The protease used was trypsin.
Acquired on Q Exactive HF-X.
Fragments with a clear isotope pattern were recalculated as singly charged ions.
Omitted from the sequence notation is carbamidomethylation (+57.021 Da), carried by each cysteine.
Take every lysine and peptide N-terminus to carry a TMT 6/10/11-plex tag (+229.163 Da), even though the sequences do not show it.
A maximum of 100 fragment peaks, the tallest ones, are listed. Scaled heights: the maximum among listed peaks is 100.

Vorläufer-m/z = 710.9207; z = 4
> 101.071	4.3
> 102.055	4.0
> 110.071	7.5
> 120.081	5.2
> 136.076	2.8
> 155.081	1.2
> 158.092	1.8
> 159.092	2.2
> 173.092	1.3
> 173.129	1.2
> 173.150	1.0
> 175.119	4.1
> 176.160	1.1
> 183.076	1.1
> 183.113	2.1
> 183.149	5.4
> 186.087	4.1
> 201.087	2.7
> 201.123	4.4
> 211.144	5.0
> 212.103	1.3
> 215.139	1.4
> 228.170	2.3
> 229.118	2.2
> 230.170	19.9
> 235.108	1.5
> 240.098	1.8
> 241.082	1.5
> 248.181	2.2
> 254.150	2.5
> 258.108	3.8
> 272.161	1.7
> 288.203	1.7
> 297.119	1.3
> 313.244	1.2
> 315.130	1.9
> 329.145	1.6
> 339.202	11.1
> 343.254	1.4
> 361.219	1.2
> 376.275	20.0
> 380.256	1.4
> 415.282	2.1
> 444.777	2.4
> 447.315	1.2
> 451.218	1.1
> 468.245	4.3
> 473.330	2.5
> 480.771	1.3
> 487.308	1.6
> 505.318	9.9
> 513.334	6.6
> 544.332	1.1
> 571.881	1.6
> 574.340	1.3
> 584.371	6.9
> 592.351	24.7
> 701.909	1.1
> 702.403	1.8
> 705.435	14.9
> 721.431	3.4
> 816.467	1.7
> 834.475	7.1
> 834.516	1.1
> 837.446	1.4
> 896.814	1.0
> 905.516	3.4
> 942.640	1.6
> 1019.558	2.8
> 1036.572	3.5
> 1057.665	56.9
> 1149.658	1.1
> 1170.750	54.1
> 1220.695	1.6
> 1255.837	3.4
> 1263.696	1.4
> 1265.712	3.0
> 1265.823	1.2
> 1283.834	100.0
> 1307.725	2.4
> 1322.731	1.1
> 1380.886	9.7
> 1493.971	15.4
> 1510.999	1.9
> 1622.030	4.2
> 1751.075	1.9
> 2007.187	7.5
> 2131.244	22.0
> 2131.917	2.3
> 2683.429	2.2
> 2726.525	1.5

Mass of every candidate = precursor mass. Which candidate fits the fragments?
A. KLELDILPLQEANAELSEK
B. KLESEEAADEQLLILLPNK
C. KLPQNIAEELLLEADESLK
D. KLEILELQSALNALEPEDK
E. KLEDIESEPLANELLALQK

Answer A: KLELDILPLQEANAELSEK. Per candidate, the matched b and y ions number 17 for A, 2 for B, 2 for C, 3 for D and 4 for E.

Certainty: firm
Peaks accounted for: 101.071: imm. Q, 102.055: imm. E, 158.092: int AN-CO, 173.092: int EA-CO, 173.129: int LS-CO, 183.076: int EA-H2O, 183.113: int LS-H2O, 183.149: int LP-CO, 186.087: int AN, 201.087: int EA, 201.123: int LS, 211.144: int LP, 229.118: int LD, 230.170: cleaved tag, 240.098: int QE-H2O, 258.108: int QE, 297.119: int EAN-H2O, 315.130: int EAN, 329.145: int QEA, 339.202: int PLQ, 376.275: y1, 415.282: b3 2+, 468.245: int PLQE, 487.308: y2-H2O, 505.318: y2, 574.340: y3-H2O, 592.351: y3, 705.435: y4, 816.467: y5-H2O, 834.475: y5, 905.516: y6, 942.640: b4, 1019.558: y7, 1057.665: b5, 1170.750: b6, 1255.837: a7, 1265.823: b7-H2O, 1283.834: b7, 1380.886: b8, 1493.971: b9, 1622.030: b10, 1751.075: b11, 2007.187: b14